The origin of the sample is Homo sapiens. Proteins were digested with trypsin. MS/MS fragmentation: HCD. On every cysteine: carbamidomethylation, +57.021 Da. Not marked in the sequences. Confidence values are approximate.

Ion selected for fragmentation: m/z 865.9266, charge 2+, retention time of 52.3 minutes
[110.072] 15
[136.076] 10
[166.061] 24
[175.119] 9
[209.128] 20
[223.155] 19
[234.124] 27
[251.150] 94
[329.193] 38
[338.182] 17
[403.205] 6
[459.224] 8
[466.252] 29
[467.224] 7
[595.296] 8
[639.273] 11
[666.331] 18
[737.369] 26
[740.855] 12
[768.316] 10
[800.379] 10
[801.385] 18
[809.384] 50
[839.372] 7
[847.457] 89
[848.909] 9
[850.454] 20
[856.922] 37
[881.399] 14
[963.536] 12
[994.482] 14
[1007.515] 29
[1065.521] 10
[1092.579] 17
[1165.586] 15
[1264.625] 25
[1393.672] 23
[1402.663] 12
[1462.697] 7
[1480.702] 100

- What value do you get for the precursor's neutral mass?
  That works out to 1729.839 Da: (m/z − 1.00728) × 2.

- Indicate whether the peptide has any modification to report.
  Yes, as follows: deamidation on Q7.

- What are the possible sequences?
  {"LHSEGDQ[Deamidated]LLAAEHPGR": "almost certain, 99%"}

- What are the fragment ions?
  175.119 y1+, 329.193 y3+, 466.252 y4+, 595.296 y5+, 666.331 y6+, 737.369 y7+, 850.454 y8+, 963.536 y9+, 1092.579 y10+, 1264.625 y12+, 1393.672 y13+, 1480.702 y14+, 740.855 y14++, 809.384 y15++, 251.150 b2+, 338.182 b3+, 467.224 b4+, 639.273 b6+, 768.316 b7+, 881.399 b8+, 994.482 b9+, 1065.521 b10+, 1402.663 b13+, 1462.697 y14-H2O+, 800.379 y15-H2O++, 223.155 a2+, 856.922 prec-H2O++, 110.072 immonium H

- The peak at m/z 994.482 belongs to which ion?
  m/z 994.482 represents b9+, namely the first 9 residues (LHSEGDQLL), charge 1+.